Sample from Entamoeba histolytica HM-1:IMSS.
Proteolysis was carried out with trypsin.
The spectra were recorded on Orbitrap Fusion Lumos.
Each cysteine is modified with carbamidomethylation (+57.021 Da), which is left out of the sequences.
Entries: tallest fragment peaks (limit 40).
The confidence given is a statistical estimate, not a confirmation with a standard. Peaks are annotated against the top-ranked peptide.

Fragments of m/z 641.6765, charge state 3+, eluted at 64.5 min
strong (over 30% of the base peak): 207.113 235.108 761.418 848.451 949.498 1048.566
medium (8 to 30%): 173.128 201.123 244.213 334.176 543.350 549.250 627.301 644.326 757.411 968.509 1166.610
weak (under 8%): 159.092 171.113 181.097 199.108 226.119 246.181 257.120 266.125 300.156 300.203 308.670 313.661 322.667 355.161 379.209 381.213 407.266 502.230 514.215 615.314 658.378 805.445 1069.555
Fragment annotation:
ion	m/z
y2 +VK	246.181
y5 +PSI	543.350
y6 +D	658.378
y7 +F	805.445
y8 +Y	968.509
y9 +T	1069.555
y10 +P	1166.610
b2 +QH	266.125
b5 +HQL	644.326
b5++	322.667
b6 +L	757.411
b6++	379.209
b4-NH3	514.215
b4-H2O++	257.120
b5-NH3	627.301
b5-H2O++	313.661
Possible sequences:
* QHHQLLPTYFDPSIVK - 0.99
Modified residues: none
Theoretical neutral mass: 1922.0050 Da
Error: +1.4 ppm
Backbone bonds with an ion: 9 of 15
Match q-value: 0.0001
From protein: Histidine acid phosphatase family protein (EHI_039860, C4MA90)
Protein positions: 129-144
Neutral mass: 1922.008 Da
Probable co-eluting peptide: SFVTSPQEFIK (2+), giving b2 235.108, b3 334.176, y3 407.266, y6 761.418, y7 848.451, y8 949.498, y9 1048.566